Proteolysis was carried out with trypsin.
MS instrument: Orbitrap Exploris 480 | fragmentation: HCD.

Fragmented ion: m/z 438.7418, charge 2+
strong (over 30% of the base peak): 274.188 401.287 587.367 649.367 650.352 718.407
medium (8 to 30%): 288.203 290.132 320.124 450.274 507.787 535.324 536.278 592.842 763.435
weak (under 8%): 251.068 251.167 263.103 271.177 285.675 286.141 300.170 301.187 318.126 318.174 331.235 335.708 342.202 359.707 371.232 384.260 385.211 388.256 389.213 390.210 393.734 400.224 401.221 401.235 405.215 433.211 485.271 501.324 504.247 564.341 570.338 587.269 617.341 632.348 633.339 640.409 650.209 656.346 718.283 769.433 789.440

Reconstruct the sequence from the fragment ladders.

The neutral mass calculated from the precursor m/z 438.7418 and charge 2+ is 875.469 Da.

The y-ion series, read from the C-terminus, with a start of 19.018 (water plus a proton):
y2 288.203: +269.185 = possibly L/I + R (order not shown)
y3 401.287: +113.084 = L/I
y4 587.367: +186.080 = W
y5 718.407: +131.040 = M
y6 789.440: +71.033 = A
The gap from the last y ion to the whole peptide (MH+) is 87.04, which corresponds to S

What the steps support is SAMWL{269.185}; they leave the rest open. Mass does not tell L from I, so L stands for either.

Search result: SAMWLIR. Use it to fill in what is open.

269.185: IR, 269.185 by calculation
The peptide's calculated mass is 875.469 Da.

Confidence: very strong, 99%
Interpreted peaks: 288.203 y2+, 401.287 y3+, 587.367 y4+, 718.407 y5+, 359.707 y5++, 789.440 y6+, 271.177 y2-NH3+, 384.260 y3-NH3+, 570.338 y4-NH3+, 285.675 y4-NH3++, 290.132 int. MW-CO, 300.170 int. WL, 318.126 int. MW
Further peaks fit a co-eluting peptide: LLDFGLAK (2+), giving 331.235 y3+, 342.202 b3+, 388.256 y4+, 535.324 y5+, 650.352 y6+, 763.435 y7+